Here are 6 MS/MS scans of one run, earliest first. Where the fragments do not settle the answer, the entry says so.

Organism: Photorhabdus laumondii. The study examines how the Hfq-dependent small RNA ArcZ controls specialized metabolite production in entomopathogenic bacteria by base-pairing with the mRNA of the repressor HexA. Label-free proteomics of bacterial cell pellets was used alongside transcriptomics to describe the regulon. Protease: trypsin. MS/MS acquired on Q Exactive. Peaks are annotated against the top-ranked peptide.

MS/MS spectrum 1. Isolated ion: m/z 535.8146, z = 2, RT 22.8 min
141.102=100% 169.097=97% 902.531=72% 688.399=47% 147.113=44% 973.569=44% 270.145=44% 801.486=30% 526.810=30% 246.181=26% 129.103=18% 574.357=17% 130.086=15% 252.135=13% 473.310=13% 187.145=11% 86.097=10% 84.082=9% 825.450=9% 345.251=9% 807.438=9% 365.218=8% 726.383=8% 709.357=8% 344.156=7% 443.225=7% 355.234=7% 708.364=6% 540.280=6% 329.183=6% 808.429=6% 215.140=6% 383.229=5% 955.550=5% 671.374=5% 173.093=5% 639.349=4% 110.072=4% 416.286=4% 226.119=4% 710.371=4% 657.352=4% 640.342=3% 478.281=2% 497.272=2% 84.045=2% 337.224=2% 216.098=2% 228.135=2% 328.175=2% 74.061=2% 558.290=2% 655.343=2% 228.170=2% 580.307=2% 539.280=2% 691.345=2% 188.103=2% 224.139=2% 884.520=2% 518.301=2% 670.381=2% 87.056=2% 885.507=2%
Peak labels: immonium T 74.061; immonium K-NH3 84.082; immonium L/I 86.097; immonium N 87.056; y1-H2O+ 129.103; y1-NH3+ 130.086; a2+ 141.102; y1+ 147.113; b2+ 169.097; internal AT 173.093; internal TL-CO 187.145; internal NT-CO 188.103; internal TL 215.140; internal NT 216.098; internal LN 228.135; y2-H2O+ 228.170; y2+ 246.181; b3-H2O+ 252.135; b3+ 270.145; internal TLN 329.183; internal NTGA 344.156; y3+ 345.251; a4+ 355.234; b4-H2O+ 365.218; b4+ 383.229; y4+ 416.286; y5+ 473.310; y10-H2O++ 478.281; b5+ 497.272; precursor-H2O++ 526.810; y6+ 574.357; b6-H2O+ 580.307; b7+ 655.343; y7-NH3+ 671.374; y7+ 688.399; b8-H2O+ 708.364; b8-NH3+ 709.357; b8-NH3+ M+1 710.371; b8+ 726.383; y8+ 801.486; b9-H2O+ 807.438; b9-H2O+ M+1 808.429; b9+ 825.450; y9-H2O+ 884.520; y9-NH3+ 885.507; y9+ 902.531; y10-H2O+ 955.550; y10+ 973.569
Best hit: PATLNTGAVVK (confidence 0.90)
Precursor mass error: +1.4 ppm
Bonds covered: 10 of 10

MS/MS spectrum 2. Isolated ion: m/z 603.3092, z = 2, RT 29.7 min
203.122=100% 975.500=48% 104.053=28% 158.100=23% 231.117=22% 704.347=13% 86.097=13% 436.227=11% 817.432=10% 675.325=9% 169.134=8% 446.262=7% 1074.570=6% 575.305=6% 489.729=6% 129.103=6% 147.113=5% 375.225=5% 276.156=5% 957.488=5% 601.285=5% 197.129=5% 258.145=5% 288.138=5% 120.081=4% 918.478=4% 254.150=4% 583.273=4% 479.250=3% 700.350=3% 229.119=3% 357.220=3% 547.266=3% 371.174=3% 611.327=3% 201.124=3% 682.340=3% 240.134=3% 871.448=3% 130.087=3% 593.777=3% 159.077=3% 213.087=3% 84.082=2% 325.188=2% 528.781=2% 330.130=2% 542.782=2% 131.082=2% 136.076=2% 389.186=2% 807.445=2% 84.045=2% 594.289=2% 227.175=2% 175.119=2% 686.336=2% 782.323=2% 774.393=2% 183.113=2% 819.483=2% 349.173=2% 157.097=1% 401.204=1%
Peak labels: immonium E-H2O 84.045; immonium K-NH3 84.082; immonium L/I 86.097; immonium M 104.053; y1-H2O+ 129.103; y1-NH3+ 130.087; y1+ 147.113; y9-H2O++ 528.781; precursor-H2O++ 594.289; y9+ 1074.570
Best hit: MAEEDIKEIK (confidence 0.55); else DITDRLNTEK picked at isotope +1 (confidence 0.20)
Different peptides fit this precursor.

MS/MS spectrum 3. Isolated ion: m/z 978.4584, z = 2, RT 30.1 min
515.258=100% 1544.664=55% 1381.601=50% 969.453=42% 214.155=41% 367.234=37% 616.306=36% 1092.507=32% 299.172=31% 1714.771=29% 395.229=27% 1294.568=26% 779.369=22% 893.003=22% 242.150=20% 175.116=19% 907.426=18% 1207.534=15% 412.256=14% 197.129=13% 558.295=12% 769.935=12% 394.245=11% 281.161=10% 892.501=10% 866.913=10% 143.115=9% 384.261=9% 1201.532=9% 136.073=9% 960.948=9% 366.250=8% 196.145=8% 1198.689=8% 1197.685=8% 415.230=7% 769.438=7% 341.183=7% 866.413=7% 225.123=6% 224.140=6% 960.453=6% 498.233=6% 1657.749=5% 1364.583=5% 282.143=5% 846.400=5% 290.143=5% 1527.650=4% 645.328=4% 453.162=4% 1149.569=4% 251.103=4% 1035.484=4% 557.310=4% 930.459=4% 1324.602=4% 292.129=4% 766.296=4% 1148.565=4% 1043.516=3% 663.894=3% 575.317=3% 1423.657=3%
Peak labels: none made
Best hit: unknown

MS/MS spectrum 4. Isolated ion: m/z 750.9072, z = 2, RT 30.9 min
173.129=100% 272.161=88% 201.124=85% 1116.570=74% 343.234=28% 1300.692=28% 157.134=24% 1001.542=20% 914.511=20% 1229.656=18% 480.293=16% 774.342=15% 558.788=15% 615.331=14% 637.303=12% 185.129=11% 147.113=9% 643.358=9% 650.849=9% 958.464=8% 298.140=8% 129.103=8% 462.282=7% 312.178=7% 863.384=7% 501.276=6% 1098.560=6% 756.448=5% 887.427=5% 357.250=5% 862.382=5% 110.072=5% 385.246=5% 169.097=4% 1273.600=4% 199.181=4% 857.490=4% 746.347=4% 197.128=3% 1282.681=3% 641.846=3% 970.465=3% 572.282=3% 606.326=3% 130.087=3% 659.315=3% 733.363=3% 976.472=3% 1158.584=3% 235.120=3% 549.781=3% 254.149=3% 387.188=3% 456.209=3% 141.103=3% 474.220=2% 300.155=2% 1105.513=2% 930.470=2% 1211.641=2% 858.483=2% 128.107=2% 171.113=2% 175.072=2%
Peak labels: none made
Best hit: no peptide assigned

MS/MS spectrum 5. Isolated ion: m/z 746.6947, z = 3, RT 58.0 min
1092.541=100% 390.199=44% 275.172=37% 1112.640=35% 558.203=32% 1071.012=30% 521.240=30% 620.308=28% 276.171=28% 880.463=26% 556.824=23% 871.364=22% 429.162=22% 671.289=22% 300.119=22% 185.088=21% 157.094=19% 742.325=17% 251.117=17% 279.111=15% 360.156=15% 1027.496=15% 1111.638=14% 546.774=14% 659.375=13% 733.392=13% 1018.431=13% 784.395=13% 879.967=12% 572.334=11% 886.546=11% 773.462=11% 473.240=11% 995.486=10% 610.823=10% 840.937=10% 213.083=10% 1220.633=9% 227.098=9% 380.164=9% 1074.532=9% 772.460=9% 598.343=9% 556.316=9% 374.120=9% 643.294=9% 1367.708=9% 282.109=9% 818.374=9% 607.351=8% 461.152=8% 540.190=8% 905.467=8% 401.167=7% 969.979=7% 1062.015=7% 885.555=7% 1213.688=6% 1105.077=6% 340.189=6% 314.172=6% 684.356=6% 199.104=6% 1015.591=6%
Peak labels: none made
Best hit: no peptide assigned

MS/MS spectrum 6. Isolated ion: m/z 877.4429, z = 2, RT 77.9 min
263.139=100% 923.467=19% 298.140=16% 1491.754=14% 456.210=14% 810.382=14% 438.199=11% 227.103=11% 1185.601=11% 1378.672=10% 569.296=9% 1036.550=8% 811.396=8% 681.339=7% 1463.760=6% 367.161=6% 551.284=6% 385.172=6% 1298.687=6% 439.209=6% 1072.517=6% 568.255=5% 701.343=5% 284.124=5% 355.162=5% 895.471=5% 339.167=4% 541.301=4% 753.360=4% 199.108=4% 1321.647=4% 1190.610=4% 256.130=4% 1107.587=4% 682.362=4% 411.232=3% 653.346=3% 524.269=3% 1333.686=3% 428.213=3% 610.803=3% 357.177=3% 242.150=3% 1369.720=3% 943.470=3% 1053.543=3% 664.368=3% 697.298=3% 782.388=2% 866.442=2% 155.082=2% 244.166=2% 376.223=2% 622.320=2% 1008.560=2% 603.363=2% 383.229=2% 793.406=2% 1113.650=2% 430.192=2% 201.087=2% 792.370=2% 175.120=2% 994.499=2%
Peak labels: none made
Best hit: unknown